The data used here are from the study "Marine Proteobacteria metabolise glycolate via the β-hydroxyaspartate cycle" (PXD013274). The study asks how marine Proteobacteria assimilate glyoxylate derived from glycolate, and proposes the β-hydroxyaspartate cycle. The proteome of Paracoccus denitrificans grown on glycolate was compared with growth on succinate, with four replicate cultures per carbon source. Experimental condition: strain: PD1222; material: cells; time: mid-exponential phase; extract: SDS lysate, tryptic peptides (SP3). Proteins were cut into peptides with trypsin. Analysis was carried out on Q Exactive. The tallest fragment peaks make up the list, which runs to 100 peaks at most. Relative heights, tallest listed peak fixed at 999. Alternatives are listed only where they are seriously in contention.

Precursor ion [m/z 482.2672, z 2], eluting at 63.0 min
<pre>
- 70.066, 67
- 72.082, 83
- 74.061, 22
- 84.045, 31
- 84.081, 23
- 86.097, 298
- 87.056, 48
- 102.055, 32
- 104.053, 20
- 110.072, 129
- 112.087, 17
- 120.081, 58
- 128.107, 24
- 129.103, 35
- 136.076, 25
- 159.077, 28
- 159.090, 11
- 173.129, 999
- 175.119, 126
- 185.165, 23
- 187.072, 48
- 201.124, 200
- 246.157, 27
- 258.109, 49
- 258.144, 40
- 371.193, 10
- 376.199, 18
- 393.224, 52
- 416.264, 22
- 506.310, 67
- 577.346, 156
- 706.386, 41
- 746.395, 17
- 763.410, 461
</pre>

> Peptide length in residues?
The peptide is 9 residues long.

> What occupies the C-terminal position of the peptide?
That is arginine (R).

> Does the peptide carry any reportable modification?
No, none to report.

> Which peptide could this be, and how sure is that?
* SLGEALFAR 0.99

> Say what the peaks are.
  175.119 y1+ +R
  246.157 y2+ +A
  393.224 y3+ +F
  506.310 y4+ +L
  577.346 y5+ +A
  706.386 y6+ +E
  763.410 y7+ +G
  201.124 b2+ +SL
  258.144 b3+ +G
  376.199 y3-NH3+
  173.129 a2+
  159.077 int(GE-CO)
  187.072 int(GE)
  258.109 int(GEA)
  371.193 int(LGEA)
  84.045 Imm-E-H2O
  86.097 Imm-L/I
  102.055 Imm-E
  112.087 Imm-R-NH3
  120.081 Imm-F

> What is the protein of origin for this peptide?
Transcriptional regulator, MarR family (Pden_1068, A1B0Y3), residues 110 to 118.

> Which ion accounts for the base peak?
The peak at m/z 173.129 belongs to a2+, i.e. the first 2 residues (SL), charge 1+, minus CO.

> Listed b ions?
b2 and b3.